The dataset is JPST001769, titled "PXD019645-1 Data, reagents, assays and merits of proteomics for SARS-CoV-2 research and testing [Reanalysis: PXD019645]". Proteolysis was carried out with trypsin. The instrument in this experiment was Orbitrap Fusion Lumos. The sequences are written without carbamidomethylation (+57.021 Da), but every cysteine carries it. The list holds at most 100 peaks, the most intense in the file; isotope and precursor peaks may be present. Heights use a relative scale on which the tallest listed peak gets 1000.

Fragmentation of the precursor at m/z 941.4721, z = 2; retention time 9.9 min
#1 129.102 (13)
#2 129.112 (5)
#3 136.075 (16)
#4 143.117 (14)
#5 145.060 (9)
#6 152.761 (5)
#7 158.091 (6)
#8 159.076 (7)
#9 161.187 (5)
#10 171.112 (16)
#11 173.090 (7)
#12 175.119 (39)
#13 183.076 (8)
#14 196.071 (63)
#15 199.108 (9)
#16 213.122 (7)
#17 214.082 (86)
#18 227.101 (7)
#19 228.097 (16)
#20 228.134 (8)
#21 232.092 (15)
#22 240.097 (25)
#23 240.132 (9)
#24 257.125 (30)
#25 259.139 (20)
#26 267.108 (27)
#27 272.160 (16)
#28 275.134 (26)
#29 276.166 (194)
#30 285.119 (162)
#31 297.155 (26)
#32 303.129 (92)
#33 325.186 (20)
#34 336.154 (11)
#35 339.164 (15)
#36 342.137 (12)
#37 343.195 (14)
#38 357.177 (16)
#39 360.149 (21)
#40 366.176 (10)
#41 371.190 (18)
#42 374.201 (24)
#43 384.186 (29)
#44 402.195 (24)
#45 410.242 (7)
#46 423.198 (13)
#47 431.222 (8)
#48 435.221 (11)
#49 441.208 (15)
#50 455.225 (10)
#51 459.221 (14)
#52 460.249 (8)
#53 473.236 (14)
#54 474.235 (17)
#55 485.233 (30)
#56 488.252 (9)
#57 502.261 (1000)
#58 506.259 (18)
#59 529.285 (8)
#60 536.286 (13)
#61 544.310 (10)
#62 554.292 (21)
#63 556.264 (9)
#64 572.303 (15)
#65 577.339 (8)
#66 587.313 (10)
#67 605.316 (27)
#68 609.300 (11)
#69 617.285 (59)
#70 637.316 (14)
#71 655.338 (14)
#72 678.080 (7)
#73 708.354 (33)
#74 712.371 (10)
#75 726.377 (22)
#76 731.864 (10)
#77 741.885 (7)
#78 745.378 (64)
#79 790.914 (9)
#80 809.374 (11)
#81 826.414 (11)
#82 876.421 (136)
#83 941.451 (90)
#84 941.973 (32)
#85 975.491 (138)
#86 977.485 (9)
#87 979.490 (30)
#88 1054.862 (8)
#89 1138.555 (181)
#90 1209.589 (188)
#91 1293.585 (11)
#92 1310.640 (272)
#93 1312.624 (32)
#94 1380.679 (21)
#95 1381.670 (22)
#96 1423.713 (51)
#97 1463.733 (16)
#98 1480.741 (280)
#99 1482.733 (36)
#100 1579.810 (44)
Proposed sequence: GSSAVGLTAYVMKDPETR, confident, 99%
Modifications: none
Matched intensity: 80%
Order not fixed by the main ion series: G1-S2, P15-E16
Peak assignments: imm(R) 129.112, imm(Y) 136.075, internal-AV-CO 143.117, b2 145.060, y1-NH3 158.091, internal-SA 159.076, internal-AV 171.112, internal-TA 173.090, y1 175.119, internal-PE-CO 199.108, b3-H2O 214.082, internal-PE 227.101, internal-AVG 228.134, b3 232.092, y2-NH3 259.139, internal-GLT 272.160, a4 275.134, y2 276.166, b4-H2O 285.119, b4 303.129, internal-TAY 336.154, internal-GLTA 343.195, a5 374.201, b5-H2O 384.186, b5 402.195, a6 431.222, internal-TAYV 435.221, b6-H2O 441.208, b6 459.221, internal-VMKD 474.235, y4-NH3 485.233, y4 502.261, a7 544.310, b7-H2O 554.292, b7 572.303, y5 617.285, b8-H2O 655.338, y12++ 712.371, b9-H2O 726.377, y13-H2O++ 731.864, y6 745.378, y7 876.421, y8 975.491, y9 1138.555, y10 1209.589, y11 1310.640, b14 1380.679, y12 1423.713, y13 1480.741, y14 1579.810